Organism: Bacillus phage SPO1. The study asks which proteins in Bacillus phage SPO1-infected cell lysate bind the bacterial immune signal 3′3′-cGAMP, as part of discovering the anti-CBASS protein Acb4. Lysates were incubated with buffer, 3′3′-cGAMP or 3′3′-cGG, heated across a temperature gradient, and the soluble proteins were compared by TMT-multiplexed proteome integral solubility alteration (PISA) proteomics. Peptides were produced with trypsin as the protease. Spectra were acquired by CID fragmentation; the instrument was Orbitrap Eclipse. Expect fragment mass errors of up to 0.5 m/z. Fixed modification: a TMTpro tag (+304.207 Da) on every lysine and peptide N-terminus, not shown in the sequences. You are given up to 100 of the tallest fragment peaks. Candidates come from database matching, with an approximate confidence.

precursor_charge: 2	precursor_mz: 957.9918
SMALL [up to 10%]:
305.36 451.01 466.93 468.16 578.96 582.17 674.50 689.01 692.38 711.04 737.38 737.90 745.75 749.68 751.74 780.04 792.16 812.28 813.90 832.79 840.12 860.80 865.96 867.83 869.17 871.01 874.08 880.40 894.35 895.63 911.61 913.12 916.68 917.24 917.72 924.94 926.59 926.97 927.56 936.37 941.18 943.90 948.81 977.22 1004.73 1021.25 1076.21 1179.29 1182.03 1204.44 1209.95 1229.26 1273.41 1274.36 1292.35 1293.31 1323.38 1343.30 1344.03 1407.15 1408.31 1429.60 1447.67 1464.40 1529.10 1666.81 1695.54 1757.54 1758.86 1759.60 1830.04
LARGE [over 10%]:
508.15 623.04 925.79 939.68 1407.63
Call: YNEYM[Oxidation]ASIN[Deamidated]GK
Probability correct: 0.99
Alternatives: none in contention
Modified residues: oxidation on M5 and deamidation on N9
Formula: C72[13C]14H133N15[15N]4O27S
Identified fragments:
508.15,y2 +GK
623.04,y3 +N[Deamidated]
894.35,y6 +ASI
1447.67,y10
468.16,b1 +Y
582.17,b2 +N
711.04,b3 +E
1292.35,b8
1407.63,b9 +N[Deamidated]
1274.36,b8-H2O
948.81,prec-H2O²⁺
1293.31,b8 isotope